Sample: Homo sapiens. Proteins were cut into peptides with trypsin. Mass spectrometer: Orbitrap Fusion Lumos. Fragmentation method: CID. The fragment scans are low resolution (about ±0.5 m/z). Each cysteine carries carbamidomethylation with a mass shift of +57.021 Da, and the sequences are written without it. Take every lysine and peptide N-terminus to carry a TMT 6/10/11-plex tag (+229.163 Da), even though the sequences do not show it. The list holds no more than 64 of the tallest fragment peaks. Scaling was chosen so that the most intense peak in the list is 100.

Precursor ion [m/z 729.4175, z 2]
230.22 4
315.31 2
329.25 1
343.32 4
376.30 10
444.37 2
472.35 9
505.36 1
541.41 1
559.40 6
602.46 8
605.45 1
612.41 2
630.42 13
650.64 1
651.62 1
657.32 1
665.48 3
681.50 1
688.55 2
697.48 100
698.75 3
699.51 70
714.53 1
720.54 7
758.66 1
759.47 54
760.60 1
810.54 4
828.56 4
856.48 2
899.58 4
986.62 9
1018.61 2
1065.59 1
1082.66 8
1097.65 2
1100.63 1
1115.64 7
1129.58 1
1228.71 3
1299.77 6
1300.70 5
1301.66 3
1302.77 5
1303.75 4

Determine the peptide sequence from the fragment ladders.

Precursor: m/z 729.4175; charge: 2+; neutral mass: 1456.820 Da.

y series, C-terminal end first, starting from the mass of water plus a proton (19.018):
y1 376.30: +357.28 = K(+229.16)
y2 505.36: +129.06 = E
y3 602.46: +97.10 = P
y4 699.51: +97.05 = P
y6 899.58: +200.07 = a gap that may be A + E, or L/I + S, or T + V (this step gives no order)
y7 986.62: +87.04 = S
y8 1115.64: +129.02 = E
Spacing between the final y ion and MH+: 342.19 = L/I with the terminal +229.16

b series, N-terminal end first, starting from the mass of a proton (1.007):
b1 343.32: +342.31 = L/I with the terminal +229.16
b2 472.35: +129.03 = E
b3 559.40: +87.05 = S
b4 630.42: +71.02 = A
b5 759.47: +129.05 = E
b6 856.48: +97.01 = P
b8 1082.66: +226.18 = a gap that may be E + P, or L/I + L/I (this step gives no order)
From: last b ion; to: whole peptide (MH+ - H2O); difference: 357.16 = K(+229.16)

Spectrum assigned to LESAEPPEK (calc. 1456.818 Da). These steps cannot tell L from I.

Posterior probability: 0.99
Assigned peaks: a1 315.31; b1 343.32; y1 376.30; a2 444.37; b2 472.35; y2 505.36; b3-H2O 541.41; b3 559.40; y3 602.46; b4-H2O 612.41; b4 630.42; y4-H2O 681.50; y4 699.51; prec-H2O²⁺ 720.54; b5 759.47; b5+i 760.60; y5-H2O 810.54; b6 856.48; y6 899.58; y7 986.62; b8 1082.66; y8-H2O 1097.65; y8 1115.64